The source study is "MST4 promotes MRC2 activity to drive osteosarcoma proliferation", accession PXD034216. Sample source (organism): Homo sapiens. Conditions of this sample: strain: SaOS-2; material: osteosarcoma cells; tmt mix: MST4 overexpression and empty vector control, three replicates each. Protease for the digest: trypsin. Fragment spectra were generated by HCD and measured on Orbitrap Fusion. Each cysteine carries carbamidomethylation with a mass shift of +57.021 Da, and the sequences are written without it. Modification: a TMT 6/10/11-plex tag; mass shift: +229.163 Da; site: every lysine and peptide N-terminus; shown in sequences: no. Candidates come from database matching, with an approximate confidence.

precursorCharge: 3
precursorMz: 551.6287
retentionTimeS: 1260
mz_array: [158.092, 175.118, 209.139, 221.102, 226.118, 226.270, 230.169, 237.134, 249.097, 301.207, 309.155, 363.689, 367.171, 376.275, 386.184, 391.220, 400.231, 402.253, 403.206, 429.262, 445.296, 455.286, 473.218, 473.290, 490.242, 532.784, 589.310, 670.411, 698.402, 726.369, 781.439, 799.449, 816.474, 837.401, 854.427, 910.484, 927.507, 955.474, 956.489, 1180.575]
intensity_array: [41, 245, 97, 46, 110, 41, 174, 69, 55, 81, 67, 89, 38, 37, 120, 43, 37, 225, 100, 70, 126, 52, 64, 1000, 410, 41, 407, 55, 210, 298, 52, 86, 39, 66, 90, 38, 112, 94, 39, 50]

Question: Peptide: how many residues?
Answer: Peptide length = 13 residues.

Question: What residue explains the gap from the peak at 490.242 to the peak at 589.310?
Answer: The two peaks differ by 99.068; this matches valine (V), residue mass 99.068.

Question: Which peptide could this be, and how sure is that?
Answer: {"ATAPQTQHVSPMR": 0.99}

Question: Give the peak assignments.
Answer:
* 158.092 = y1-17
* 175.118 = y1
* 209.139 = internal HV-28
* 226.118 = internal PQ
* 230.169 = tag ion
* 237.134 = internal HV
* 301.207 = b1
* 363.689 = y6^2
* 367.171 = internal TQH
* 386.184 = y3-17
* 402.253 = b2
* 445.296 = a3
* 473.218 = y4-17
* 473.290 = b3
* 490.242 = y4
* 532.784 = b8^2
* 589.310 = y5
* 670.411 = a5
* 698.402 = b5
* 726.369 = y6
* 781.439 = b6-18
* 799.449 = b6
* 837.401 = y7-17
* 854.427 = y7
* 910.484 = b7-17
* 927.507 = b7
* 955.474 = y8
* 1180.575 = y10

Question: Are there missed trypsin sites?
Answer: None were missed.

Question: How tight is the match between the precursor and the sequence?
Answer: From the calculated m/z, 551.6295, an error of -1.5 ppm follows.

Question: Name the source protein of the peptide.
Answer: Elongation factor 1-delta (EEF1D, P29692), residues 124 to 136.

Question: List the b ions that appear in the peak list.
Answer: b1, b2, b3, b5, b6, b7 and b8.